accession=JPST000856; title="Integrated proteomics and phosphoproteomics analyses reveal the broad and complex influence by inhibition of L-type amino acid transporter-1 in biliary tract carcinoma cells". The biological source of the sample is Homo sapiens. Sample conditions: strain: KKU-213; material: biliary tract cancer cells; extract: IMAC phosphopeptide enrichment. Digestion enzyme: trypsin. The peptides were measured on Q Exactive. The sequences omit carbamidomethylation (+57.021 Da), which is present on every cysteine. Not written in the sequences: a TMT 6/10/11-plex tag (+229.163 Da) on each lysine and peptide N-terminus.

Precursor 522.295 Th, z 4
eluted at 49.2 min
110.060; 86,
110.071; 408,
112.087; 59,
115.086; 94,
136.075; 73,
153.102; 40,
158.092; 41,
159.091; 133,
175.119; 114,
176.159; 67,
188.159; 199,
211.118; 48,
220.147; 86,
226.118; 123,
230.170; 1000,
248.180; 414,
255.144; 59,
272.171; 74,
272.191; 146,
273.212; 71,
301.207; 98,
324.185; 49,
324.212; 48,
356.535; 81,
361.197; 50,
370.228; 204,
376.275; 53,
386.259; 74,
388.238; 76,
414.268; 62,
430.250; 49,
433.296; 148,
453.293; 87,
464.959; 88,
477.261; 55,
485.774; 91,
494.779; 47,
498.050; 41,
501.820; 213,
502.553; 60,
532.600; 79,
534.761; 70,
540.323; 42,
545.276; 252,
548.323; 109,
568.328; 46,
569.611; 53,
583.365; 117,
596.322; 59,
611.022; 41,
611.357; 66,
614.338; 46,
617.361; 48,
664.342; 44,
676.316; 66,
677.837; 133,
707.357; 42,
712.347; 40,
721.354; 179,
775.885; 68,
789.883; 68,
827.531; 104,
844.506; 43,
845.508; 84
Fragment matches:
y1 +R 175.119
y2 +P 272.171
y5 +PTK 827.531
y5(2+) 414.268
y8(2+) +PQI 583.365
y10(3+) +AR 464.959
y12(3+) +PE 540.323
b1 +A 301.207
y1-NH3 158.092
y2-NH3 255.144
b2-H3PO4 370.228
b4-H3PO4 596.322
a1 273.212
immonium R-NH3 112.087
cleaved tag 230.170
First choice: AS[Phospho]PEARPQIPTKPR
Assignment confidence: 0.99
Elemental formula: C83[13C]8H155N24[15N]2O27P; Monoisotopic mass: 2085.1502 Da; Matched intensity: 32%; Neutral mass: 2085.151 Da; Stretches of unproven order: P3-E4, A5-R6, P7-I9, P10-K12